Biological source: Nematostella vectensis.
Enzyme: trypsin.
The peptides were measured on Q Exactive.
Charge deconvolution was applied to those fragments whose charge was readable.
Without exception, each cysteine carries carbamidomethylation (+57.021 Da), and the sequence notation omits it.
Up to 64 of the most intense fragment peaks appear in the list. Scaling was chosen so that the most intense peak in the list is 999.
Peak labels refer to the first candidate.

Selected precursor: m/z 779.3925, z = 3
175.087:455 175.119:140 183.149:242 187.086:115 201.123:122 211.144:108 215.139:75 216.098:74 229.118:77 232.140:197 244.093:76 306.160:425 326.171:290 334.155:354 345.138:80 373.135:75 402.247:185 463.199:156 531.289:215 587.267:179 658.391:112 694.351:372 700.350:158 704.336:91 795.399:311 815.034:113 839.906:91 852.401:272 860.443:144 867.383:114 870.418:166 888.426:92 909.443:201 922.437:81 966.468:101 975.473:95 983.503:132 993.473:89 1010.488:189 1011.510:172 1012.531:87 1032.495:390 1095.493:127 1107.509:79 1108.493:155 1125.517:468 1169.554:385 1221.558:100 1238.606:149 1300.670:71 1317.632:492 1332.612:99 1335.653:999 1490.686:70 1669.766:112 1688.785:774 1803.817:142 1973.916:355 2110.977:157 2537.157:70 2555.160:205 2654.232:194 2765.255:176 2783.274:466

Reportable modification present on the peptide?
Nope.

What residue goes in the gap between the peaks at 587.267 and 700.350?
gap=113.083; residue=leucine or isoleucine (L/I); residue mass=113.084

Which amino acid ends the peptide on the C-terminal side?
The residue is arginine (R).

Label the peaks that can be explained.
y1 (175.12) | b2 (215.14) | y2 (232.14) | int(PLD) (326.17) | int(TDQ) (345.14) | int(DQE) (373.14) | y4 (402.25) | y5 (531.29) | b5 (587.27) | y6 (694.35) | b6 (700.35) | y7 (795.40) | b8-H2O (870.42) | b8 (888.43) | y8 (909.44) | b9-H2O (983.50) | y9 (1010.49) | y10-H2O (1107.51) | y10-NH3 (1108.49) | y10 (1125.52) | y11 (1238.61) | y12-H2O (1317.63) | y12 (1335.65)

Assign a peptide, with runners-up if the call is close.
- LTDQELSTLPLDTNTYEAVGR - very strong, 99%

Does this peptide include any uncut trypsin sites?
Missed sites: 0.

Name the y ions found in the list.
y1, y2, y4, y5, y6, y7, y8, y9, y10, y11 and y12.